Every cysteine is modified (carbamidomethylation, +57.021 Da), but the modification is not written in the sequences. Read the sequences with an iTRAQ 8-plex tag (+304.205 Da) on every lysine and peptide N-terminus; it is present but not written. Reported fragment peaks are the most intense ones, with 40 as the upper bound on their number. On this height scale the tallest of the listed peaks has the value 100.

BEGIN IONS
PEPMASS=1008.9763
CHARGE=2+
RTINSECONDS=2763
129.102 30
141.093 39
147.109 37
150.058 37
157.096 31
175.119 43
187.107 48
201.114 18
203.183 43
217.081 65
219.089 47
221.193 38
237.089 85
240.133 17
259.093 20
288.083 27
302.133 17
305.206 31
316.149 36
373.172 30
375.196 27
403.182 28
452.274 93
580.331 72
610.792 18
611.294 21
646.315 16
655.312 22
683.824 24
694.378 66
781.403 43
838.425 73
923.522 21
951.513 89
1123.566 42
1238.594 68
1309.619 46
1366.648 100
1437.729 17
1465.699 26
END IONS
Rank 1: FQNSGLGDDAGVTDVSM
Chance of being right: 99%
Modifications: only the fixed ones
Calculated monoisotopic mass: 2015.9413 Da
Mass error: -1.6 ppm
Explained intensity: 71%
Backbone bonds with an ion: 13 of 16
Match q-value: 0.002
Precursor neutral mass: 2015.938 Da
Specificity: one end was not made by the enzyme
Residues the ladder does not order: G7-D8, T13-V15
Fragment ions:
150.058: y1
237.089: y2
452.274: b1
580.331: b2
694.378: b3
781.403: b4
838.425: b5
951.513: b6
1123.566: b8
1238.594: b9
1309.619: b10
1366.648: b11
1465.699: b12
923.522: a6
129.102: int. GV-28
157.096: int. GV
187.107: int. VS
217.081: int. TD
288.083: int. GDD
302.133: int. DVS
316.149: int. VTD
373.172: int. GVTD
403.182: int. TDVS

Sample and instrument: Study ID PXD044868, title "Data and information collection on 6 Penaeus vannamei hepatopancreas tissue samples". Origin (species): Penaeus vannamei. Recorded for this sample: material: hepatopancreas; treatment: white spot syndrome virus infection; time: 12 h post infection. Digestion protease: trypsin. Analysis was carried out on Q Exactive HF.